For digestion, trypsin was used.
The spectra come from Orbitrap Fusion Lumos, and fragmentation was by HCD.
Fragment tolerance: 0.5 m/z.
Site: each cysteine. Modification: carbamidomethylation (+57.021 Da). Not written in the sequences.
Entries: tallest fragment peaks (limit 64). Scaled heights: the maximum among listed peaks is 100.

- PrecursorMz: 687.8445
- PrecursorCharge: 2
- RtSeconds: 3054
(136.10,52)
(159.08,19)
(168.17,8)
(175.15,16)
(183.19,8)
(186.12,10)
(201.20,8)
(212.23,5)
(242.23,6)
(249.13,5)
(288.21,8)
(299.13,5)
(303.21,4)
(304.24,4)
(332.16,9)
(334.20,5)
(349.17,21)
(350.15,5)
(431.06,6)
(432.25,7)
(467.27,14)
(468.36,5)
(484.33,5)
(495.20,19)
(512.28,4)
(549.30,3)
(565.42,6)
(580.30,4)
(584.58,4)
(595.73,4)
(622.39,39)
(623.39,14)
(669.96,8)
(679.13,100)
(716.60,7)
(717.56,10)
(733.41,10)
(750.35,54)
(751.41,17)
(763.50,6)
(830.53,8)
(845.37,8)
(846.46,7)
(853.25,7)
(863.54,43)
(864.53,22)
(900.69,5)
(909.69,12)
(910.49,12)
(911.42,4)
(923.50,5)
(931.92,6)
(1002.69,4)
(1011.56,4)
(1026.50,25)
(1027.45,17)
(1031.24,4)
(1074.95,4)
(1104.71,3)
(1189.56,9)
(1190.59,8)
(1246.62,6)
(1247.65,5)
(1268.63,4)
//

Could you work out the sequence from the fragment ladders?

Precursor m/z 687.8445, charge 2+, neutral mass 1373.674 Da.

Beginning at water plus a proton (19.018), read the y ions from the C-terminus:
y1 175.15: +156.13 = R
y2 288.21: +113.06 = L/I
y4 565.42: +277.21 = perhaps N + Y (order unknown)
y5 622.39: +56.97 = G
y6 750.35: +127.96 = K/Q
y7 863.54: +113.19 = L/I
y8 1026.50: +162.96 = Y
y9 1189.56: +163.06 = Y
y10 1246.62: +57.06 = G
Step from the last y ion to MH+: 128.06 = K/Q

The b series is read from the N-terminus and starts from a proton (1.007):
b2 186.12: +185.11 = perhaps A + N, or G + K/Q (order unknown)
b3 349.17: +163.05 = Y
b4 512.28: +163.11 = Y

What the steps support is (K/Q)GYYL(K/Q)G[gap 277.21]LR; they leave the rest open. L = Leu or Ile.

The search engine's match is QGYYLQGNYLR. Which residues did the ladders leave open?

- NY: calculated 277.106, observed 277.21
The peptide's calculated mass is 1373.673 Da.

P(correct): 0.99
Fragment ions:
parent-H2O++ 679.13
y6 750.35
immonium Y 136.10
y7 863.54
y5 622.39
y8 1026.50
y7 13C 864.53
b3 349.17
b4-NH3 495.20
y6 13C 751.41
y8 13C 1027.45
y1 175.15
y5 13C 623.39
y6-NH3 733.41
b2 186.12
y9 1189.56
b3-NH3 332.16
y2 288.21
b2-H2O 168.17
y9 13C 1190.59
y7++ 432.25
y10 1246.62
y4 565.42
a4 484.33
y10 13C 1247.65
b3 13C 350.15
b4 512.28